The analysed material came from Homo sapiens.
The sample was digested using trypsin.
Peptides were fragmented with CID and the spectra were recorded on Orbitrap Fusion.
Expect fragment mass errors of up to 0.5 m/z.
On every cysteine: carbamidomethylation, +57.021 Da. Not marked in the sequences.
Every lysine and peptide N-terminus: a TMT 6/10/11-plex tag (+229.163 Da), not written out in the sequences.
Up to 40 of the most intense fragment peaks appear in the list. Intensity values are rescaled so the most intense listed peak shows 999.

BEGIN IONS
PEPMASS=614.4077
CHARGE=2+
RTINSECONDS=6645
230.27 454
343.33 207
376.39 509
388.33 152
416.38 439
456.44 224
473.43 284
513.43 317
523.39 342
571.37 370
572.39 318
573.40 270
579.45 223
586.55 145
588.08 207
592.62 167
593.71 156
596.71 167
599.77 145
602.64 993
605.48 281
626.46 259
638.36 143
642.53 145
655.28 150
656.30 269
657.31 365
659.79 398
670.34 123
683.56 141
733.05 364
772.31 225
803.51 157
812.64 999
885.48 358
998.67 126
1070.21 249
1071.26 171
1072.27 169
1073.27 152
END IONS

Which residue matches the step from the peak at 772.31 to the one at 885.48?
The distance between the peaks is 113.17, which fits the residue mass of leucine or isoleucine (L/I), 113.08.

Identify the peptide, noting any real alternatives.
1. LIGIPEK, 95%

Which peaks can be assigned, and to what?
376.39 (y1), 602.64 (y3), 772.31 (y5), 885.48 (y6), 343.33 (b1), 456.44 (b2), 513.43 (b3), 626.46 (b4), 605.48 (parent-H2O^2+)